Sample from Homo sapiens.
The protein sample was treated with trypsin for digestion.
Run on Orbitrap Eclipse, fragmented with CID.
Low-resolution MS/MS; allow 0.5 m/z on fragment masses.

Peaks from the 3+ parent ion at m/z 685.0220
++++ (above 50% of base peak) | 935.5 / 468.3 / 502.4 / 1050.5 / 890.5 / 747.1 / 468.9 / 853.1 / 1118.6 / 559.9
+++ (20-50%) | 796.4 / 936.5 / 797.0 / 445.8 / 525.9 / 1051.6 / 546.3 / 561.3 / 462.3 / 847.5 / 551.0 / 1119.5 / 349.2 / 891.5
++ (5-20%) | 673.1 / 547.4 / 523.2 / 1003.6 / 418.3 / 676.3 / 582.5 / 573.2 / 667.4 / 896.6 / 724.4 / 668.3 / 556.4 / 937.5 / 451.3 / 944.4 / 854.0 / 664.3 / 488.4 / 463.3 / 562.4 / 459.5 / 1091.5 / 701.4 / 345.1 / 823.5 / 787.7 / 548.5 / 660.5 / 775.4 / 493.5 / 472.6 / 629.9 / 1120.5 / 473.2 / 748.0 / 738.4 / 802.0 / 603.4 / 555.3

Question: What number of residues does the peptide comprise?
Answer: It contains 16 residues.

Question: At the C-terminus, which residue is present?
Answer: Residue: arginine (R).

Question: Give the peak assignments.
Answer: y3 at 349.2 | y4 at 462.3 | y5 at 561.3 | y6 at 724.4 | y8 at 935.5 | y8++ at 468.3 | y9 at 1050.5 | y9++ at 525.9 | y10++ at 582.5 | b1 at 418.3 | b2 at 546.3 | b3 at 603.4 | b4 at 660.5 | b5 at 775.4 | b6 at 890.5 | b7 at 1003.6 | b8 at 1118.6 | b8++ at 559.9 | b11++ at 747.1 | b12++ at 796.4 | b13++ at 853.1 | b14++ at 896.6 | b8-H2O++ at 551.0 | y4 isotope at 463.3 | y5 isotope at 562.4 | b6 isotope at 891.5 | y8 isotope at 936.5 | y9 isotope at 1051.6 | b8 isotope at 1119.5

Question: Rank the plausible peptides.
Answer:
1) (tmtpro)-LQGGDDLDPNYVLSSR, probability 99%